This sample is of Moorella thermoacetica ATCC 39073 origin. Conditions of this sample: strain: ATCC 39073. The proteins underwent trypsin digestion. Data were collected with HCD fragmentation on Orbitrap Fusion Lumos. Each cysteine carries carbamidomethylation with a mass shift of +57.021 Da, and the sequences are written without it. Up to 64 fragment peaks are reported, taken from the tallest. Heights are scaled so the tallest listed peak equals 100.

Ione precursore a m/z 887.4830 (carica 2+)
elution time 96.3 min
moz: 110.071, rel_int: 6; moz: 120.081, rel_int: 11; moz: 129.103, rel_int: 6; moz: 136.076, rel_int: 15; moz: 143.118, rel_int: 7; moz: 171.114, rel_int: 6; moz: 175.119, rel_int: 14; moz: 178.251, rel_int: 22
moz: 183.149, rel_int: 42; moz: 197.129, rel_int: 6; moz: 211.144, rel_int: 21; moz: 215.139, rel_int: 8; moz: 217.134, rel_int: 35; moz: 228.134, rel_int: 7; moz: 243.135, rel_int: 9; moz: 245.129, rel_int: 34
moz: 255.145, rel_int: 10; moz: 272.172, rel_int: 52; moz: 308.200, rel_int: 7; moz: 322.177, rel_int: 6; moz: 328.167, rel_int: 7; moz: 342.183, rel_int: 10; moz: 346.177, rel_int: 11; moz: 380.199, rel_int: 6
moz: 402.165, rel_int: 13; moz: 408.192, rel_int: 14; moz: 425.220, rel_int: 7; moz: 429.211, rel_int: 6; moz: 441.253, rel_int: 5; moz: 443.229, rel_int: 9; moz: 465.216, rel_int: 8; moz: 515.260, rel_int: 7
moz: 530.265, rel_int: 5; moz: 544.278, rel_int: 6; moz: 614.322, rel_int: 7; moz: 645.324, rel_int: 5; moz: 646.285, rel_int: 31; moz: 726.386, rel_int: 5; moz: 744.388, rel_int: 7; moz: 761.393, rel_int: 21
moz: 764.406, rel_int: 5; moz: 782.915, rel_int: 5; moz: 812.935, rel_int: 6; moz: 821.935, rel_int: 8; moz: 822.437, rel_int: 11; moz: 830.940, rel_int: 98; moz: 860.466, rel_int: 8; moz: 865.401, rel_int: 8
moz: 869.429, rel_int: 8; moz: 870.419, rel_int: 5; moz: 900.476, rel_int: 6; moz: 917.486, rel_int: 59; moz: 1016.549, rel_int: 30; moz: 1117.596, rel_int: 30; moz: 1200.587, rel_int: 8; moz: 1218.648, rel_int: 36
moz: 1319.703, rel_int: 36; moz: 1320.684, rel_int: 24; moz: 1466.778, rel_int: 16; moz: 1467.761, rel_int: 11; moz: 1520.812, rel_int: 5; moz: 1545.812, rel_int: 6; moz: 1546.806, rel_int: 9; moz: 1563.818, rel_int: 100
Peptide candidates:
  LPPFTTTVGVFVNEPR (almost certain, 99%)
Monoisotopic mass: 1772.9461 Da
Precursor mass error: +3.0 ppm
Explained intensity: 72%
Cleavages seen: 14 of 15
Precursor neutral mass: 1772.951 Da
Order not shown by the fragments: N13-E14
Annotated peaks: F immonium at 120.08 | y1 at 175.12 | a2 at 183.15 | b2 at 211.14 | PF-CO internal at 217.13 | PF internal at 245.13 | y2-NH3 at 255.15 | y2 at 272.17 | b3 at 308.20 | PFT-H2O internal at 328.17 | PPF internal at 342.18 | PFT internal at 346.18 | PPFT internal at 443.23 | y4 at 515.26 | PPFTT internal at 544.28 | y5 at 614.32 | PPFTTT internal at 645.32 | y6 at 761.39 | y15-H2O^2 at 821.94 | y15-NH3^2 at 822.44 | y15^2 at 830.94 | y7 at 860.47 | y8 at 917.49 | y9 at 1016.55 | y10 at 1117.60 | y11 at 1218.65 | y12 at 1319.70 | y13 at 1466.78 | y14-H2O at 1545.81 | y14-NH3 at 1546.81 | y14 at 1563.82